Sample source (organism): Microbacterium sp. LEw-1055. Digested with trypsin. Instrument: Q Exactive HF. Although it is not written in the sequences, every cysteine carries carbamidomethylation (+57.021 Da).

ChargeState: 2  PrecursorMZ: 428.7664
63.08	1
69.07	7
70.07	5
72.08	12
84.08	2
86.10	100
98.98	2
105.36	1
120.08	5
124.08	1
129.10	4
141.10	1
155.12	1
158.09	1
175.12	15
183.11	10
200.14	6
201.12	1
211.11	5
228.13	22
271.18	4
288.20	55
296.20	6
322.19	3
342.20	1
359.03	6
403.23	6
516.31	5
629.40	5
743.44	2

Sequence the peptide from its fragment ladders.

In neutral form, the 2+ precursor at m/z 428.7664 has a mass of 855.518 Da.

y fragments, read from the C-terminus, starting with one water and one proton (19.018):
y1 175.12: +156.10 = R
y2 288.20: +113.08 = L/I
y3 403.23: +115.03 = D
y4 516.31: +113.08 = L/I
y5 629.40: +113.09 = L/I
y6 743.44: +114.04 = N
What remains between the final y ion and the whole peptide (MH+)? 113.09 = L/I

Assigned peptide INILDIR, theoretical mass 855.518 Da. The mass differences alone cannot distinguish L from I.

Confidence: 99%
Assigned peaks:
y1 175.12
y2 288.20
y3 403.23
y4 516.31
y5 629.40
y6 743.44
b2 228.13
y1-NH3 158.09
y2-NH3 271.18
b2-NH3 211.11
a2 200.14
internal ILD 342.20
imm(L/I) 86.10